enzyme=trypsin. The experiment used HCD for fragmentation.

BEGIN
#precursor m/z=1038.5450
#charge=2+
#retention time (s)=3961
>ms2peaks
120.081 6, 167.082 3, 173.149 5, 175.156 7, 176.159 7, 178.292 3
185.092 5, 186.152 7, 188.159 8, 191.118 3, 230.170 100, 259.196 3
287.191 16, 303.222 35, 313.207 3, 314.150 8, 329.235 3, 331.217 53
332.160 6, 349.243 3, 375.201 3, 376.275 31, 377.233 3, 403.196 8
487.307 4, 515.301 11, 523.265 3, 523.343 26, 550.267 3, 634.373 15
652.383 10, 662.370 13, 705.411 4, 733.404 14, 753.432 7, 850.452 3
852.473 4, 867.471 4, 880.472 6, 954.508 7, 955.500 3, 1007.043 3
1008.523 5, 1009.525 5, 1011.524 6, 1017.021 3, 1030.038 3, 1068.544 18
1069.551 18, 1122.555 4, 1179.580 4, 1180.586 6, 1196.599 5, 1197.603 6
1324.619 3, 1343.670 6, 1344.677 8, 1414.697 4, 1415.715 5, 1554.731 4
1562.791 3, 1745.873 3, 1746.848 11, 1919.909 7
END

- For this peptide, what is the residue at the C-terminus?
  That is lysine (K).

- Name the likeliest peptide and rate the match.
  1) (tmt)-TPSFAFQGGSNTEFK(tmt)	0.99

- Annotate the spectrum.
    120.081 Imm-F
  167.082 int(PS-H2O)
  185.092 int(PS)
  230.170 intact tag
  303.222 a1
  314.150 int(PSF-H2O)
  331.217 b1
  332.160 int(PSF)
  376.275 y1
  403.196 int(PSFA)
  487.307 a3
  515.301 b3
  523.343 y2
  550.267 int(PSFAF)
  634.373 y3-H2O
  652.383 y3
  662.370 b4
  705.411 a5
  733.404 b5
  753.432 y4
  850.452 y5-NH3
  852.473 a6
  867.471 y5
  880.472 b6
  954.508 y6
  1008.523 b7
  1009.525 b7 13C
  1011.524 y7
  1030.038 p-NH3(2+)
  1068.544 y8
  1069.551 y8 13C
  1122.555 b9
  1179.580 y9-NH3
  1180.586 y9-NH3 13C
  1196.599 y9
  1197.603 y9 13C
  1343.670 y10
  1344.677 y10 13C
  1414.697 y11
  1745.873 y14

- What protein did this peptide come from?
  E3 SUMO-protein ligase RanBP2 (Ranbp2, Q9ERU9, Mus musculus), residues 1704 to 1718.

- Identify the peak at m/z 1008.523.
  m/z 1008.523, ion b7, the first 7 residues (TPSFAFQ), charge 1+.

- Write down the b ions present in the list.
  b1, b3, b4, b5, b6, b7 and b9.